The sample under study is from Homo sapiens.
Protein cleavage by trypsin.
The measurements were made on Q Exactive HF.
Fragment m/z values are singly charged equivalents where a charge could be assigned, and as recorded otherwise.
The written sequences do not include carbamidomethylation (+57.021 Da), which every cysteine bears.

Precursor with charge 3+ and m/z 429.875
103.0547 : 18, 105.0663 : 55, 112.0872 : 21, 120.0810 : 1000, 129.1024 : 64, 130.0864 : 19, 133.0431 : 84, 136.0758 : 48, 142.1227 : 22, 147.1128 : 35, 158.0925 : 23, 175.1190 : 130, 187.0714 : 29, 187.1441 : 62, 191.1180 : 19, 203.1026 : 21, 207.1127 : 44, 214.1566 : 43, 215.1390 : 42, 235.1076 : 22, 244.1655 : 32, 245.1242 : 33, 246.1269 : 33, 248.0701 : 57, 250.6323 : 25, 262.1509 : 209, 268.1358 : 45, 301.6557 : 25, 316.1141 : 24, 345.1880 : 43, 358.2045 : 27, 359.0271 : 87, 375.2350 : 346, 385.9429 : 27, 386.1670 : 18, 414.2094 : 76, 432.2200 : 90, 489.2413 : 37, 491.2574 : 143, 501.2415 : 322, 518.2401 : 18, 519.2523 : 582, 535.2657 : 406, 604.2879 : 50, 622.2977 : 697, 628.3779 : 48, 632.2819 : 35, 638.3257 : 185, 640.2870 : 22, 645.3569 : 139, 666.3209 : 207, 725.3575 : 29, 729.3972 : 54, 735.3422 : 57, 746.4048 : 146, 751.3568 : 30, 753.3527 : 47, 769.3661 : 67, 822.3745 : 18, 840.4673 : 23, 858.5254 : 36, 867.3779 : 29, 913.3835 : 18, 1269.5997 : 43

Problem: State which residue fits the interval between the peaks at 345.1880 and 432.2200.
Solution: The gap equals 87.0320 and corresponds to serine (S), which has a residue mass of 87.0320.

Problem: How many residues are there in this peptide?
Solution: Residue count: 11.

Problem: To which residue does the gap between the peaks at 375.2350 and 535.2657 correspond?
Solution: A difference of 160.0307 is observed; it matches cysteine (C) with carbamidomethylation, residue mass 160.0306.

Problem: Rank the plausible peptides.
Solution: RSTSSFSCLSR
Match probability: 0.99

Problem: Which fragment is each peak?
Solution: 112.09 is R-NH3 immonium; 120.08 is F immonium; 133.04 is C(cam) immonium; 158.09 is y1-NH3; 175.12 is y1; 207.11 is internal SF-CO; 235.11 is internal SF; 245.12 is y2-NH3; 248.07 is internal SC; 262.15 is y2; 268.14 is y4++; 345.19 is b3; 358.20 is y3-NH3; 375.24 is y3; 414.21 is b4-H2O; 432.22 is b4; 491.26 is a5; 501.24 is b5-H2O; 518.24 is y4-NH3; 519.25 is b5; 535.27 is y4; 604.29 is y5-H2O; 622.30 is y5; 638.33 is a6; 666.32 is b6; 725.36 is a7; 735.34 is b7-H2O; 751.36 is y6-H2O; 753.35 is b7; 769.37 is y6; 913.38 is b8

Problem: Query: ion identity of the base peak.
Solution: m/z 120.0810 is labelled F immonium, which refers to the immonium ion of phenylalanine.